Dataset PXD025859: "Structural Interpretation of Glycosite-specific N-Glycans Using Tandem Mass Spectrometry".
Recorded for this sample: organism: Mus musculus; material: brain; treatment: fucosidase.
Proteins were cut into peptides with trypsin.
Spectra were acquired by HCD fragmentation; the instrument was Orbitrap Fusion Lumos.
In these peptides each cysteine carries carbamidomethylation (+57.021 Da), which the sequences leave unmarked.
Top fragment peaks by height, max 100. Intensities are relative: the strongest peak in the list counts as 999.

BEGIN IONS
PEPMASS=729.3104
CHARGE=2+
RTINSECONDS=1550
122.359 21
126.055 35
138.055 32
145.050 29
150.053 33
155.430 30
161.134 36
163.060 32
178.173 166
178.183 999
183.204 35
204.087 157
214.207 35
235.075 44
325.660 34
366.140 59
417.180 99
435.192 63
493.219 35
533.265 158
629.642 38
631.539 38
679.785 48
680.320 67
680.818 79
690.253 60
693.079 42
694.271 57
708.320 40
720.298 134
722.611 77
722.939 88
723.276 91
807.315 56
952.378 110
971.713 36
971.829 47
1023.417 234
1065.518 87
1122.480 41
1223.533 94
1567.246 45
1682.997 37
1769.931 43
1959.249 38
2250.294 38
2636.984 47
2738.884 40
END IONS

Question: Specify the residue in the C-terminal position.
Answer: Arginine, i.e. R.

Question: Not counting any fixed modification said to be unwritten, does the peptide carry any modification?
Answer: Yes, namely oxidation on M2.

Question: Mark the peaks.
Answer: 235.075 is b2 | 417.180 is b4-H2O | 435.192 is b4 | 493.219 is y4 | 720.298 is prec-H2O²⁺ | 952.378 is y8 | 1023.417 is y9 | 1122.480 is y10 | 1223.533 is y11

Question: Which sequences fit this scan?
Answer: SM[Oxidation]TVAEDQSASCR, confident, 99%

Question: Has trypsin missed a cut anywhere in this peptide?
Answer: Zero missed sites.